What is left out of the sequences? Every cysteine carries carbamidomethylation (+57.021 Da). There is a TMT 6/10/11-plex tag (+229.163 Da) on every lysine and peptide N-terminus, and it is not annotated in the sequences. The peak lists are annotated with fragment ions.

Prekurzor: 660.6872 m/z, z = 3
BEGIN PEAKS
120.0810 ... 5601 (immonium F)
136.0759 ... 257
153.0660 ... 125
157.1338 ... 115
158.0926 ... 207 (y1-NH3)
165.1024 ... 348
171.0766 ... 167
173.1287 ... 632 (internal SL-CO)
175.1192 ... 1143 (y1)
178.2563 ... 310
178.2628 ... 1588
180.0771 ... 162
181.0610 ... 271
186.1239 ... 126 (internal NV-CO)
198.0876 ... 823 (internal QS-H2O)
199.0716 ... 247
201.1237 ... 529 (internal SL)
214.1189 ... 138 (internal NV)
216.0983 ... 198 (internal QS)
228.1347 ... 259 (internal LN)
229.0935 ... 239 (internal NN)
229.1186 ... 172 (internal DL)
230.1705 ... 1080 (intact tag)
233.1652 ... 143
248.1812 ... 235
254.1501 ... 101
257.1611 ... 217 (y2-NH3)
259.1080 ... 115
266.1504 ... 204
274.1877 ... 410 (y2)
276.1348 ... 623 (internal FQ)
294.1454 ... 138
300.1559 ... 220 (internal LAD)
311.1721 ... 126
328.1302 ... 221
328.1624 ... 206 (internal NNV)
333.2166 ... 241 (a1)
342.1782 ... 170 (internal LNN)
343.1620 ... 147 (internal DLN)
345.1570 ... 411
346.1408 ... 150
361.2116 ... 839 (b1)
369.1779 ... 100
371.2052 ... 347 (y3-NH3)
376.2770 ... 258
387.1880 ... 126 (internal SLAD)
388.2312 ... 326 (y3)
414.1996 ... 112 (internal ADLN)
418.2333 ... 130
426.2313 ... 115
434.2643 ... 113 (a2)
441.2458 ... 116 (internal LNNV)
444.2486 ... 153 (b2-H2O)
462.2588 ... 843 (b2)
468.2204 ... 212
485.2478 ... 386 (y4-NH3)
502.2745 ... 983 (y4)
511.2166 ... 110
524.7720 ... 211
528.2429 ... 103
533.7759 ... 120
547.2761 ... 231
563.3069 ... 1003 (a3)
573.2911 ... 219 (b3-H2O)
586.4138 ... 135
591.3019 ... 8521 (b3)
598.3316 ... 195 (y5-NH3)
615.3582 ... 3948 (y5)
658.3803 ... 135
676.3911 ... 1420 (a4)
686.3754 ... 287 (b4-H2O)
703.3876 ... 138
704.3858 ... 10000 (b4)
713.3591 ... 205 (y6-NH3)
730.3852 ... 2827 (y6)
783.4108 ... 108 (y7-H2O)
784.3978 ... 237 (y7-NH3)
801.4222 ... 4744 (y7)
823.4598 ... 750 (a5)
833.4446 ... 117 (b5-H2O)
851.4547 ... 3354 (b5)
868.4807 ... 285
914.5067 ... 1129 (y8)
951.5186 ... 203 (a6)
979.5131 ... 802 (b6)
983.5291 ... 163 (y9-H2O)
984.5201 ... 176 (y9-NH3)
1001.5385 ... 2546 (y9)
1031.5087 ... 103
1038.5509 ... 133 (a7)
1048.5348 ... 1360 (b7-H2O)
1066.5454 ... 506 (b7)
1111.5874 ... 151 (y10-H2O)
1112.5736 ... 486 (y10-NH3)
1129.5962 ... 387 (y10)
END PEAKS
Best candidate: MTELFQSLADLNNVR
Posterior probability: 0.99
Formula: C83[13C]4H143N22[15N]O27S
Precursor error: +2.5 ppm
Bond coverage: 14 of 14
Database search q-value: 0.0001

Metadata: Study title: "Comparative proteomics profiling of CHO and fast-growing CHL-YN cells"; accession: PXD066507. This sample is of Cricetulus griseus origin. The study compares the proteomes of antibody-producing Chinese hamster lung (CHL-YN) cells, antibody-producing CHO-K1 cells and Chinese hamster lung tissue. The aim is to find which features of the fast-growing CHL-YN host come from the tissue and which are unique to the cell line. Biological triplicates of each group were TMT10plex-labelled, pooled and fractionated into 24 fractions, so each run holds all groups. Conditions of this sample: tmt channels: CHO-K1-IgG cells, CHL-YN-IgG cells, lung tissue (triplicates); fraction: 24. For digestion, trypsin was used. Measured on Orbitrap Fusion Lumos (HCD).